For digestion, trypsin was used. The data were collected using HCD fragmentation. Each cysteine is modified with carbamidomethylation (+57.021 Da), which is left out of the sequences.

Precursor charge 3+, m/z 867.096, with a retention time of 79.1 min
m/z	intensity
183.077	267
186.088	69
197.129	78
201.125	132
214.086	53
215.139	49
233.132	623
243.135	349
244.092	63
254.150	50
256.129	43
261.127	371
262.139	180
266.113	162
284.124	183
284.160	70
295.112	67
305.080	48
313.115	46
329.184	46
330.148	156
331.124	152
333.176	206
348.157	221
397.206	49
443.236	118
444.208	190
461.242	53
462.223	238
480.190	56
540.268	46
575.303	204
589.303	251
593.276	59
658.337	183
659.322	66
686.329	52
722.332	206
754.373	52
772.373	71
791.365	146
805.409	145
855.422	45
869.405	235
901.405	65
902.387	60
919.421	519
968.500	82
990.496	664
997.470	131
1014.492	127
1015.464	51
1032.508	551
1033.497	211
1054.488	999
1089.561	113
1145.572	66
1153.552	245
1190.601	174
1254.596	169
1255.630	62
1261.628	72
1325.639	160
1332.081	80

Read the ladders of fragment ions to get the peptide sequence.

The neutral mass calculated from the precursor m/z 867.096 and charge 3+ is 2598.266 Da.

Here is the y series, read from the C-terminus and starting from water plus a proton (19.018):
y2 262.139: +243.121 = possibly D + K, or R + S (order not shown)
y3 333.176: +71.037 = A
y4 462.223: +129.047 = E
y5 575.303: +113.080 = L/I
y6 722.332: +147.029 = M(+15.99)
y7 869.405: +147.073 = F
y8 997.470: +128.065 = Q
y9 1054.488: +57.018 = G
y10 1153.552: +99.064 = V
y11 1254.596: +101.044 = T
y12 1325.639: +71.043 = A
Gap from the last y ion to MH+: 1273.63 = a gap of unknown composition

b ions: N-terminus first, starting mass one proton (1.007):
b2 261.127: +260.120 = possibly L/I + M(+15.99), or P + Y (order not shown)
b3 348.157: +87.030 = S
b4 461.242: +113.085 = L/I
b5 589.303: +128.061 = Q
b7 791.365: +202.062 = possibly A + M, or D + S (order not shown)
b8 919.421: +128.056 = Q
b9 1032.508: +113.087 = L/I
b10 1145.572: +113.064 = L/I

The complement of y 1325.639 lies 129.07 from b 1145.572: E

Putting the steps together: <gap 260.120>SLQ<gap 202.062>QLLEATVGQFM(ox)LEA<gap 243.121>. This is not a full sequence. Each L may be isoleucine.

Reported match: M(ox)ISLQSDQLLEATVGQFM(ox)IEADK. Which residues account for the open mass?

260.120 = M(ox)I (calculated 260.119)
202.062 = SD (calculated 202.059)
243.121 = DK (calculated 243.122)
Its calculated mass is 2598.256 Da, and the precursor gives 2598.266.

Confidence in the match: very strong
Marked peaks: 186.088 int. GQ, 197.129 b2-64, 201.125 int. IS, 215.139 int. LE-28, 233.132 a2, 243.135 int. LE, 244.092 int. DQ, 261.127 b2, 262.139 y2, 284.160 b3-64, 295.112 int. FM(ox), 313.115 int. QSD-18, 329.184 int. SLQ, 330.148 b3-18, 331.124 int. QSD, 333.176 y3, 348.157 b3, 443.236 b4-18, 444.208 y4-18, 461.242 b4, 462.223 y4, 480.190 int. GQFM(ox), 575.303 y5, 589.303 b5, 658.337 y6-64, 722.332 y6, 791.365 b7, 805.409 y7-64, 855.422 b8-64, 869.405 y7, 901.405 b8-18, 902.387 b8-17, 919.421 b8, 968.500 b9-64, 997.470 y8, 1014.492 b9-18, 1015.464 b9-17, 1032.508 b9, 1054.488 y9, 1089.561 y10-64, 1145.572 b10, 1153.552 y10, 1190.601 y11-64, 1254.596 y11, 1325.639 y12